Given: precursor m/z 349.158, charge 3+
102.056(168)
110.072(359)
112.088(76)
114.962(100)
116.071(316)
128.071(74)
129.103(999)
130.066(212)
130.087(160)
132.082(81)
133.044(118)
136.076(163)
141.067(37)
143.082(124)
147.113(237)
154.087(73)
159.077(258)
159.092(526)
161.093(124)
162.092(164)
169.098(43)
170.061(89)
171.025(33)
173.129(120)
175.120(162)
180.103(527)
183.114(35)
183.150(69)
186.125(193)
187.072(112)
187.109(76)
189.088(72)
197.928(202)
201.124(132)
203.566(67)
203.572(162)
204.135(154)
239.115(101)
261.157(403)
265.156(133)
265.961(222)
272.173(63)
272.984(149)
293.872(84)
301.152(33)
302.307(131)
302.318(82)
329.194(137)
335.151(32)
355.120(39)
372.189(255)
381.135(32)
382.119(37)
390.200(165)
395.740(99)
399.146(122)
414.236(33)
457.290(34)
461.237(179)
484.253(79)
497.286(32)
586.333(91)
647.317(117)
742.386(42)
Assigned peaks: 147.113 [y1+]; 204.135 [y2+]; 261.157 [y3+]; 390.200 [y4+]; 461.237 [y5+]; 647.317 [y6+]; 399.146 [b3+]; 129.103 [y1-H2O+]; 130.087 [y1-NH3+]; 186.125 [y2-H2O+]; 187.109 [y2-NH3+]; 372.189 [y4-H2O+]; 381.135 [b3-H2O+]; 133.044 [a1+]; 102.056 [imm E]; 110.072 [imm H]; 159.092 [imm W]
Top hit: C(cam)THWAEGGK (very high)
Formula: C44H64N14O14S; Explained intensity: 45%; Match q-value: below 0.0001; Source protein: C-1-tetrahydrofolate synthase, cytoplasmic (MTHFD1, A4FUD0); Location: 785-793; Neutral mass: 1044.452 Da; Stretches of unproven order: C1-H3

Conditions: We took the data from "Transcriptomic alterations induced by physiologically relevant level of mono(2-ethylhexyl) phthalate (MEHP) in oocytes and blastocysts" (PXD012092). The sample analysed here came from Bos taurus. Pooled oocytes lysed in 8 M urea, reduced, alkylated, trypsin digested, desalted on Oasis HLB; nanoAcquity UPLC with a T3 HSS C18 column and a 155 min gradient; Q Exactive HF, DDA Top20. Sample conditions: material: in vitro matured oocytes (pool of 200). The peptides come from proteins digested with trypsin.